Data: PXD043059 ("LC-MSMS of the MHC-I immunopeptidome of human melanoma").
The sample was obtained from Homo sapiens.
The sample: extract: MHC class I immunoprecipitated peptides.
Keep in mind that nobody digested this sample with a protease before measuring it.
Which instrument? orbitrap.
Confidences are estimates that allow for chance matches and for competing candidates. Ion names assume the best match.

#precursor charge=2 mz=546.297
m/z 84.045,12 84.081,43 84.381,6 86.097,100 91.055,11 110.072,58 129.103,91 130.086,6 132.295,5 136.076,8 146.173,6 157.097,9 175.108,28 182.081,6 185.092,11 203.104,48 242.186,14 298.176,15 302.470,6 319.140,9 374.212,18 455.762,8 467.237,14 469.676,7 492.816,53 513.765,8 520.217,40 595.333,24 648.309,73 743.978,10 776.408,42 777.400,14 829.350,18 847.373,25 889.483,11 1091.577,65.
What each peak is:
84.081	imm(K-NH3)
86.097	imm(L/I)
110.072	imm(H)
136.076	imm(Y)
175.108	a2
182.081	y1
185.092	b2-H2O
203.104	b2
242.186	int. IK
298.176	b3-H2O
319.140	y2
455.762	b9++
520.217	y5
648.309	y6
776.408	y7
889.483	y8
Top candidate: TTIKKSGGHY
Confidence: 0.99
Not ruled out: none in contention
PTMs: none | Theoretical neutral mass: 1090.5771 Da | Bond coverage: 6 of 9 | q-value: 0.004 | From protein: Cystine/glutamate transporter (SLC7A11, Q9UPY5) | Organism: Homo sapiens | Neutral mass: 1090.579 Da